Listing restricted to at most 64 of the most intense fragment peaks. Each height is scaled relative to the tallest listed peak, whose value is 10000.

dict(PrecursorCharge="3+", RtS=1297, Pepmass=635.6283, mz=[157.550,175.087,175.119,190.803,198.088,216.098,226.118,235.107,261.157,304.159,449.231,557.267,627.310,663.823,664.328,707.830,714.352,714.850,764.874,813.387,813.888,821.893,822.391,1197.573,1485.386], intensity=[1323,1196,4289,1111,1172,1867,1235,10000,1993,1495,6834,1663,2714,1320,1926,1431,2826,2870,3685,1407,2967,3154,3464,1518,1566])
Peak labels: 175.119 [y1 +R], 304.159 [y2 +E], 627.310 [y5 +PPE], 449.231 [y7²⁺ +NR], 557.267 [y9²⁺ +TD], 663.823 [y11²⁺ +NV], 714.352 [y12²⁺ +T], 764.874 [y13²⁺ +T], 821.893 [y14²⁺ +N], 813.387 [y14-NH3²⁺], 235.107 [a2], 198.088 [internal-NT-H2O], 216.098 [internal-NT], 664.328 [y11²⁺ M+1], 714.850 [y12²⁺ M+1], 822.391 [y14²⁺ M+1]
Best candidate: DFNTTNVTDNRPPEER
Assignment confidence: 0.99
Monoisotopic mass: 1903.8660 Da
Precursor error: -1.6 ppm
Bond coverage: 9 of 15
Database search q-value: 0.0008
Precursor neutral mass: 1903.863 Da
Peptide ends: one end was not made by the enzyme
Residues the ladder does not order: D1-F2, N6-V7, T8-D9, N10-R11, P12-E14

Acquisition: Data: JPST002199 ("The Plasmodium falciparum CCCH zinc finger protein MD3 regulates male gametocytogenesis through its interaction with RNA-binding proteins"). Conditions of this sample: organism: Plasmodium falciparum. The proteins underwent trypsin digestion. The fragments were produced by HCD.